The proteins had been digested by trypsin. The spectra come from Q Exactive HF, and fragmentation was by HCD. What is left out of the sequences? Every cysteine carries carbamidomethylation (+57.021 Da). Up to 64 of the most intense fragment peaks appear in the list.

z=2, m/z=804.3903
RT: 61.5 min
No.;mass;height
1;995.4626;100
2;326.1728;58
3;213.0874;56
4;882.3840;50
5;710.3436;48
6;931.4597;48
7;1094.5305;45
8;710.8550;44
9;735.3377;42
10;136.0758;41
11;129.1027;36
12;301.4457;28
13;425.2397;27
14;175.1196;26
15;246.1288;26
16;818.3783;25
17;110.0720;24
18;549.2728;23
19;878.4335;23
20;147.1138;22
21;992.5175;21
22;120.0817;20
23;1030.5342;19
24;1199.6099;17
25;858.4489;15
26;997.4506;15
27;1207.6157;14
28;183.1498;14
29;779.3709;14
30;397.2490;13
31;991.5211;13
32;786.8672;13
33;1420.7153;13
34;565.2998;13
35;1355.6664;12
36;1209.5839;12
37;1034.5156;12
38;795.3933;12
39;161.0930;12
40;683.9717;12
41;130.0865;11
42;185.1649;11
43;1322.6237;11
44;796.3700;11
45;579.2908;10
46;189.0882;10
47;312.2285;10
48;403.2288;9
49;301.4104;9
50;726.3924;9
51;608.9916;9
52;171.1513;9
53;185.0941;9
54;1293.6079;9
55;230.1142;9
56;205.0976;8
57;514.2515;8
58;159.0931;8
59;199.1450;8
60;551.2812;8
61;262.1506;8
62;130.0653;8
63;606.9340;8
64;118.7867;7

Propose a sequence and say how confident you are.
TSPDLVLM[+15.9949]GEWTSR
Match probability: 0.99
Also possible: none

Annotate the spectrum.
159.0931 = W immonium; 161.0930 = a2; 175.1196 = y1; 189.0882 = b2; 262.1506 = y2; 326.1728 = PDL internal; 425.2397 = PDLV internal; 514.2515 = b5; 549.2728 = y4; 710.3436 = y12^2; 726.3924 = b7; 735.3377 = y6; 795.3933 = precursor-18^2; 818.3783 = y7-64; 882.3840 = y7; 931.4597 = y8-64; 995.4626 = y8; 1030.5342 = y9-64; 1094.5305 = y9; 1207.6157 = y10; 1322.6237 = y11

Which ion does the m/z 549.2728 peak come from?
At m/z 549.2728 the ion is y4, which denotes the last 4 residues (WTSR), charge 1+.

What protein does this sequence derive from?
AP-2 complex subunit alpha (ap2a1, A0AB32TP30), residues 178 to 191.

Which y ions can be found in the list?
y1, y2, y4, y6, y7, y8, y9, y10, y11 and y12.